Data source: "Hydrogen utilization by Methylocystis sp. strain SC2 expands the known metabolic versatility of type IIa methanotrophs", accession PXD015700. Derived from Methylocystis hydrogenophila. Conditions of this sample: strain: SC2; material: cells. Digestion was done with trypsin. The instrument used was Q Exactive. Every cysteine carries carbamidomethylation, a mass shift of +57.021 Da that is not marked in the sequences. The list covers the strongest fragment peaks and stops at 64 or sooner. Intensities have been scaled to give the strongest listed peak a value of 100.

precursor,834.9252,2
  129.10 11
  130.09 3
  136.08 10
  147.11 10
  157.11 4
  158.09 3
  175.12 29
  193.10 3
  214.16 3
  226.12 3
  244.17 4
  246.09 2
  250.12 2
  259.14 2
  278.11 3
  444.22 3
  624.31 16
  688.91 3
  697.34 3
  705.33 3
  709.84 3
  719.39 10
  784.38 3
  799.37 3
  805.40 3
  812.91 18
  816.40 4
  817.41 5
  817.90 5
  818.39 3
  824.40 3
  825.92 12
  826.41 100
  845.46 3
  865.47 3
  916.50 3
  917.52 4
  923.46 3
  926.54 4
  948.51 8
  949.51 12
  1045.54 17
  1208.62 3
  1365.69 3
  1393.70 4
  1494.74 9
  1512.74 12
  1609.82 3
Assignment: RFLNNTVAEYNATR
Estimated confidence: 99%
PTMs: none
Molecular formula: C72H113N23O23
Theoretical neutral mass: 1667.8380 Da
Mass error: -1.3 ppm
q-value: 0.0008
Order taken from the database: L3-T6, N11-A12
Annotated peaks: immonium Y (136.08) | y1-H2O (157.11) | y1-NH3 (158.09) | y1 (175.12) | int YN-CO (250.12) | y2-NH3 (259.14) | int YN (278.11) | y4-NH3 (444.22) | y5 (624.31) | b12 2+ (697.34) | y7 (824.40) | precursor-H2O 2+ (825.92) | precursor-NH3 2+ (826.41) | b7 (845.46) | b8 (916.50) | y8 (923.46) | b9 (1045.54) | b10 (1208.62) | y12 (1365.69) | b12 (1393.70) | b13 (1494.74) | y13 (1512.74)